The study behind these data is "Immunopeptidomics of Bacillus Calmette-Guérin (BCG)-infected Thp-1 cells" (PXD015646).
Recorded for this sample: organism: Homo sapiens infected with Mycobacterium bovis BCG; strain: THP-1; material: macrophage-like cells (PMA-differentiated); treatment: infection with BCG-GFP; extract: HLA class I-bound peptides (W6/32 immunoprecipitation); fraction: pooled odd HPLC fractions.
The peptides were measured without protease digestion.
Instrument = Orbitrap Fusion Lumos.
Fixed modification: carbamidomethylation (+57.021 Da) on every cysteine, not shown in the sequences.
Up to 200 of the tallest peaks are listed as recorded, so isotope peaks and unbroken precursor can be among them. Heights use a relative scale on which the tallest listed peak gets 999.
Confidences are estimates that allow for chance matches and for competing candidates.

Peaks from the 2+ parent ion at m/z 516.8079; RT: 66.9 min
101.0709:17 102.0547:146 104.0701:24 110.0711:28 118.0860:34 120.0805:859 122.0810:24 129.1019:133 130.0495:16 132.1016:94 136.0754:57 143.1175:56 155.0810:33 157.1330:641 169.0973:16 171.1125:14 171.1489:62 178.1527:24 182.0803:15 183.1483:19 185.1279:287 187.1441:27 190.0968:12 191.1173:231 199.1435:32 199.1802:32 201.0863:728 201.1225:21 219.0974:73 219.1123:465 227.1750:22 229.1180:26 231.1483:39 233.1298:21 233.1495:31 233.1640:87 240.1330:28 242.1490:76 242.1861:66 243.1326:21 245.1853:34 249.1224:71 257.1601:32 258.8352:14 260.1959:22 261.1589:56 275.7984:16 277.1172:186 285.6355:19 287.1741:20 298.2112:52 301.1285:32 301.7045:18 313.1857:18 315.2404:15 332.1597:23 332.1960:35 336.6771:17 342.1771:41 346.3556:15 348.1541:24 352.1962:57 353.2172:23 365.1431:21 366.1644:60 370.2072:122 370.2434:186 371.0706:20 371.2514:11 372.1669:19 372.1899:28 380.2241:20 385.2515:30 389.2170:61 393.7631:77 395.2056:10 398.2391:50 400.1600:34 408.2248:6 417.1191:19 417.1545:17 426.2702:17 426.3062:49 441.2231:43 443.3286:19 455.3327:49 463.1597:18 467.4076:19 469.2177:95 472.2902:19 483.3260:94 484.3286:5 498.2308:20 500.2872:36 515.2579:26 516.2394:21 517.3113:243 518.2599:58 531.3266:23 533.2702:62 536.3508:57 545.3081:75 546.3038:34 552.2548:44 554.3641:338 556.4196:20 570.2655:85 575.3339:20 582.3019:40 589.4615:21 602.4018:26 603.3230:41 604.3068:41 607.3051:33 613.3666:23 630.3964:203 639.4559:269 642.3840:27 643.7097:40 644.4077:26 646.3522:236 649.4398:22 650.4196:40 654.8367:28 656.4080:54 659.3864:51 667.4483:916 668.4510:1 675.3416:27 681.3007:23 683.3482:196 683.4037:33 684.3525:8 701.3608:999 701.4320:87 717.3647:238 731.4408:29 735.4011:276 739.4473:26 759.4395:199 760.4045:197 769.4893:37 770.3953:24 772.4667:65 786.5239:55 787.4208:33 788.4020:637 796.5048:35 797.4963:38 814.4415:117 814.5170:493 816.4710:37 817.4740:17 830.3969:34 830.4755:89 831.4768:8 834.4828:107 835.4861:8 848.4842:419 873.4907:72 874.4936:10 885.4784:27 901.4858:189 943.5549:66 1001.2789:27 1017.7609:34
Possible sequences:
1) ALIKQLFEA	99%
Modifications: none
Molecular formula: C49H81N11O13
Bonds covered: 7 of 8
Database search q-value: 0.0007
Source protein: Suppressor APC domain-containing protein 2 (SAPCD2, Q86UD0)
Observed mass: 1031.601 Da
Marked peaks:
667.4483	b6
120.0805	imm(F)
201.0863	y2-H2O
157.1330	a2
814.5170	b7
848.4842	y7
554.3641	b5
185.1279	b2
735.4011	y6
639.4559	a6
517.3113	internal KQLF
370.2434	internal IKQ
277.1172	internal FE
102.0547	imm(E)
483.3260	internal LIKQ
830.4755	y7-H2O
233.1640	internal LF-CO
242.1490	internal QL
219.0974	y2
249.1224	internal FE-CO
943.5549	b8
242.1861	internal IK
389.2170	internal QLF
366.1644	y3
518.2599	internal QLFE
536.3508	b5-H2O
261.1589	internal LF
786.5239	a7
298.2112	b3
426.3062	b4
650.4196	b6-NH3
797.4963	b7-NH3
796.5048	b7-H2O
607.3051	y5
199.1802	internal LI-CO
257.1601	internal KQ
348.1541	y3-H2O
227.1750	internal LI
649.4398	b6-H2O
101.0709	imm(Q)
831.4768	y7-H2O 13C
484.3286	internal LIKQ 13C
668.4510	b6 13C